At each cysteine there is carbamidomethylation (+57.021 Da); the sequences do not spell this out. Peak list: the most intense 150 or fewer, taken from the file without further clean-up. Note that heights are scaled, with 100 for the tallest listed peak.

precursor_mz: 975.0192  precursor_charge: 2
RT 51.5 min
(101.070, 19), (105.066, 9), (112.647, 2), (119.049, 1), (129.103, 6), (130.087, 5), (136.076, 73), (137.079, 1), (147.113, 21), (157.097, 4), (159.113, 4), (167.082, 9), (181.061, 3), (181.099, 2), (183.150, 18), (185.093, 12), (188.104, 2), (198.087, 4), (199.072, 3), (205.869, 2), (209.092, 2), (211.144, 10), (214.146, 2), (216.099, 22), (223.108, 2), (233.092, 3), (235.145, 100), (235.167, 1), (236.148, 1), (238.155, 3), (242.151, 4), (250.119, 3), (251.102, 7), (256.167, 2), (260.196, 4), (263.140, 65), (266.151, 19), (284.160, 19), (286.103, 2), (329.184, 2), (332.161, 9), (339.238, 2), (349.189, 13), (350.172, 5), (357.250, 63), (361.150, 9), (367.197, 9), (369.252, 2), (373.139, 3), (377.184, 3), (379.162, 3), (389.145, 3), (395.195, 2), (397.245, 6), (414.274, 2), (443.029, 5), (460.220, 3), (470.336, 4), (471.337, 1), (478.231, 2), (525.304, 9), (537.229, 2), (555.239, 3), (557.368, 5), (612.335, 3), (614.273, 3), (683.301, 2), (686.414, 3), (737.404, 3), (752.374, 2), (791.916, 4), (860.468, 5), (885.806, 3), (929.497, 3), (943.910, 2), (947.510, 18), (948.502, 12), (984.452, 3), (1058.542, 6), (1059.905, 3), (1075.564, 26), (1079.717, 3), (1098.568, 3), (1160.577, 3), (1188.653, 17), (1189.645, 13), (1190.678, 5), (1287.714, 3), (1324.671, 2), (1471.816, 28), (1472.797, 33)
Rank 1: VYSQPSVLQSSSESLPIK
Reliability: 99%
Mods: none
Chemical formula: C86H141N21O30
Mass error: +4.4 ppm
Share of listed intensity explained: 78%
Precursor neutral mass: 1948.024 Da
Residues the ladder does not order: V1-Y2, P5-S6
Annotation:
235.145 → a2
136.076 → imm Y
263.140 → b2
357.250 → y3
1471.816 → y14
1075.564 → y10
216.099 → int(SQ)
147.113 → y1
284.160 → int(PSV)
101.070 → imm Q
266.151 → int(PSV-H2O)
947.510 → y9
183.150 → int(LP-CO)
1188.653 → y11
185.093 → int(PS)
211.144 → int(LP)
361.150 → int(YSQ-H2O)
332.161 → b3-H2O
525.304 → int(PSVLQ)
167.082 → int(PS-H2O)
251.102 → int(YS)
129.103 → y1-H2O
1058.542 → y10-NH3
397.245 → int(PSVL)
860.468 → y8
350.172 → b3
130.087 → y1-NH3
557.368 → y5
242.151 → int(LQ)
260.196 → y2
791.916 → y15-NH3++
198.087 → int(SQ-H2O)
470.336 → y4
157.097 → int(PS-CO)
1287.714 → y12
379.162 → int(YSQ)
460.220 → b4-H2O
686.414 → y6
233.092 → int(YS-H2O)
612.335 → int(PSVLQS)
929.497 → y9-H2O
478.231 → b4
223.108 → int(YS-CO)
339.238 → y3-H2O
188.104 → int(SQ-CO)
329.184 → int(LQS)
137.079 → imm Y isotope
236.148 → a2 isotope
471.337 → y4 isotope

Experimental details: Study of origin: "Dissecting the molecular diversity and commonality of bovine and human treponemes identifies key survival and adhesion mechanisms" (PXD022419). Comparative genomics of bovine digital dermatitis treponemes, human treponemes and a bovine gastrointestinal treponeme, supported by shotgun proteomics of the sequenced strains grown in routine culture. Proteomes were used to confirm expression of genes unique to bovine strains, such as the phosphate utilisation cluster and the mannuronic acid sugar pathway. Recorded for this sample: material: cell pellet. The digest was prepared with trypsin. The mass spectrometer was Q Exactive.